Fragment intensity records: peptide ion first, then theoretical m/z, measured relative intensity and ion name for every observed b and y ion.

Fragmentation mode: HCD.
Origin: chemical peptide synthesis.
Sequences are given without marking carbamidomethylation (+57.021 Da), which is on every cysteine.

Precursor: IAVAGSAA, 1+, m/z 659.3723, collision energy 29
```
161.092 : 66 "y2"
185.128 : 276 "b2"
248.124 : 66 "y3"
284.197 : 618 "b3"
305.146 : 118 "y4"
355.234 : 657 "b4"
376.183 : 999 "y5"
412.255 : 381 "b5"
475.251 : 539 "y6"
499.287 : 552 "b6"
570.325 : 789 "b7"
```

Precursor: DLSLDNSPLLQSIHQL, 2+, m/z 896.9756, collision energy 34
```
132.102 : 40 "y1"
229.118 : 756 "b2"
260.160 : 122 "y2"
316.150 : 932 "b3"
397.219 : 999 "y3"
429.234 : 67 "b4"
510.303 : 122 "y4"
524.811 : 54 "y9^2"
544.261 : 67 "b5"
597.336 : 432 "y5"
725.394 : 257 "y6"
745.336 : 108 "b7"
838.478 : 230 "y7"
839.462 : 108 "y15^2"
951.562 : 81 "y8"
1048.615 : 580 "y9"
1135.647 : 149 "y10"
1249.690 : 95 "y11"
1364.717 : 81 "y12"
```

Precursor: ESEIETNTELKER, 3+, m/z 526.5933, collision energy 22
```
217.082 : 20 "b2"
346.124 : 20 "b3"
388.219 : 10 "y6^2"
445.241 : 60 "y7^2"
495.764 : 440 "y8^2"
560.286 : 999 "y9^2"
616.828 : 310 "y10^2"
681.349 : 140 "y11^2"
724.865 : 30 "y12^2"
```

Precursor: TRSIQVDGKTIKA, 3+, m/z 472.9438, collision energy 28
```
218.150 : 250 "y2"
293.669 : 549 "b5^2"
309.203 : 549 "y6^2"
343.203 : 100 "b6^2"
345.188 : 50 "b3"
366.716 : 250 "y7^2"
416.250 : 150 "y8^2"
432.282 : 200 "y4"
458.272 : 749 "b4"
543.799 : 250 "b10^2"
586.331 : 999 "b5"
600.341 : 150 "b11^2"
617.398 : 250 "y6"
664.388 : 150 "b12^2"
685.399 : 150 "b6"
732.425 : 849 "y7"
800.426 : 300 "b7"
831.493 : 200 "y8"
```

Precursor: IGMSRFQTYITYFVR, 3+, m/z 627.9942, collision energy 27
```
171.113 : 80 "b2"
175.119 : 60 "y1"
274.187 : 20 "y2"
343.187 : 40 "y5^2"
399.729 : 10 "y6^2"
410.710 : 20 "b7^2"
421.256 : 120 "y3"
461.234 : 70 "b8^2"
542.766 : 90 "b9^2"
584.319 : 280 "y4"
595.814 : 10 "y9^2"
649.832 : 40 "b11^2"
685.367 : 799 "y5"
747.399 : 40 "y11^2"
790.915 : 150 "y12^2"
798.451 : 370 "y6"
820.413 : 110 "b7"
856.435 : 300 "y13^2"
884.946 : 999 "y14^2"
921.461 : 160 "b8"
961.514 : 110 "y7"
1062.562 : 60 "y8"
1084.524 : 200 "b9"
1197.609 : 40 "b10"
```

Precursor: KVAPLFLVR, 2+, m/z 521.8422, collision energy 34
```
175.119 : 184 "y1"
228.171 : 169 "b2"
274.187 : 31 "y2"
299.208 : 231 "b3"
372.742 : 246 "y6^2"
387.271 : 46 "y3"
408.261 : 108 "y7^2"
534.340 : 108 "y4"
647.424 : 77 "y5"
744.477 : 799 "y6"
815.514 : 999 "y7"
914.582 : 384 "y8"
```

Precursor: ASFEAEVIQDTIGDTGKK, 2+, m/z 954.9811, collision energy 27
```
147.113 : 70 "y1"
306.145 : 20 "b3"
332.229 : 80 "y3"
433.277 : 380 "y4"
435.187 : 220 "b4"
506.225 : 190 "b5"
548.304 : 80 "y5"
605.325 : 360 "y6"
635.267 : 480 "b6"
637.851 : 30 "y12^2"
702.372 : 60 "y13^2"
718.409 : 130 "y7"
734.336 : 549 "b7"
737.891 : 280 "y14^2"
802.412 : 160 "y15^2"
819.457 : 360 "y8"
847.420 : 270 "b8"
875.947 : 260 "y16^2"
919.463 : 80 "y17^2"
934.484 : 460 "y9"
975.478 : 70 "b9"
1062.543 : 769 "y10"
1090.505 : 100 "b10"
1175.627 : 999 "y11"
1191.553 : 60 "b11"
1274.695 : 460 "y12"
1403.738 : 340 "y13"
1474.775 : 170 "y14"
1476.685 : 50 "b14"
```

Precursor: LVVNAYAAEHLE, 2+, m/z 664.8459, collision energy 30
```
213.160 : 999 "b2"
312.228 : 100 "b3"
398.203 : 310 "y3"
426.271 : 60 "b4"
497.308 : 80 "b5"
509.235 : 30 "y9^2"
527.246 : 110 "y4"
591.319 : 30 "b11^2"
598.283 : 220 "y5"
669.320 : 390 "y6"
832.384 : 480 "y7"
903.421 : 370 "y8"
1017.464 : 440 "y9"
1116.532 : 470 "y10"
1215.600 : 50 "y11"
```

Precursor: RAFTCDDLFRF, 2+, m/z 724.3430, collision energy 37
```
166.086 : 190 "y1"
228.146 : 30 "b2"
322.187 : 80 "y2"
375.214 : 40 "b3"
469.256 : 30 "y3"
476.262 : 50 "b4"
582.340 : 500 "y4"
636.292 : 50 "b5"
641.803 : 100 "b10^2"
697.367 : 240 "y5"
751.319 : 370 "b6"
812.394 : 40 "y6"
866.346 : 999 "b7"
972.424 : 90 "y7"
979.430 : 230 "b8"
1073.472 : 190 "y8"
1126.499 : 130 "b9"
1220.541 : 130 "y9"
1291.578 : 90 "y10"
```

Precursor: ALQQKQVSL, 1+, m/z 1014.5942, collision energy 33
```
185.128 : 180 "b2"
313.187 : 659 "b3"
441.246 : 300 "b4"
569.341 : 230 "b5"
574.356 : 360 "y5"
697.399 : 999 "b6"
796.468 : 549 "b7"
883.500 : 210 "b8"
```

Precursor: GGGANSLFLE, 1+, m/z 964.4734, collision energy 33
```
148.060 : 82 "y1"
172.072 : 197 "b3"
243.109 : 999 "b4"
357.152 : 720 "b5"
444.184 : 606 "b6"
557.268 : 606 "b7"
704.336 : 622 "b8"
817.420 : 229 "b9"
```

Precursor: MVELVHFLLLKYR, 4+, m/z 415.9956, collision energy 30
```
175.119 : 330 "y1"
231.116 : 70 "b2"
338.182 : 490 "y2"
346.726 : 70 "y5^2"
363.890 : 120 "y8^3"
396.913 : 70 "y9^3"
434.608 : 100 "y10^3"
466.277 : 539 "y3"
476.803 : 180 "y7^2"
545.332 : 999 "y8^2"
579.361 : 549 "y4"
594.866 : 320 "y9^2"
651.408 : 370 "y10^2"
692.445 : 390 "y5"
715.930 : 500 "y11^2"
805.529 : 400 "y6"
952.598 : 569 "y7"
```

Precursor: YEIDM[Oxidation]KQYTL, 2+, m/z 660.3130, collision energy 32
```
132.102 : 100 "y1"
233.150 : 340 "y2"
293.113 : 999 "b2"
396.213 : 20 "y3"
406.197 : 30 "b3"
457.718 : 10 "y7^2"
462.710 : 10 "b7^2"
514.260 : 10 "y8^2"
521.224 : 20 "b4"
524.271 : 30 "y4"
652.366 : 100 "y5"
668.260 : 30 "b5"
796.355 : 60 "b6"
799.402 : 70 "y6"
914.429 : 130 "y7"
924.413 : 100 "b7"
1027.513 : 80 "y8"
1087.476 : 30 "b8"
1156.555 : 10 "y9"
```

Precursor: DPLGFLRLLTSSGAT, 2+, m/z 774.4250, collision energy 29
```
120.066 : 599 "y1"
191.103 : 480 "y2"
213.087 : 999 "b2"
248.124 : 120 "y3"
326.171 : 839 "b3"
335.156 : 290 "y4"
383.193 : 829 "b4"
400.227 : 120 "b7^2"
422.188 : 260 "y5"
456.769 : 190 "b8^2"
513.311 : 230 "b9^2"
523.236 : 380 "y6"
530.261 : 430 "b5"
563.835 : 410 "b10^2"
607.351 : 130 "b11^2"
636.320 : 40 "y7"
643.345 : 190 "b6"
650.867 : 70 "b12^2"
679.377 : 240 "b13^2"
714.896 : 150 "b14^2"
716.912 : 40 "y14^2"
799.446 : 210 "b7"
905.505 : 230 "y9"
912.530 : 250 "b8"
1018.589 : 310 "y10"
1025.614 : 899 "b9"
1126.662 : 470 "b10"
1165.658 : 230 "y11"
1213.694 : 250 "b11"
1222.679 : 739 "y12"
1300.726 : 210 "b12"
1335.763 : 130 "y13"
1357.747 : 320 "b13"
1428.785 : 120 "b14"
```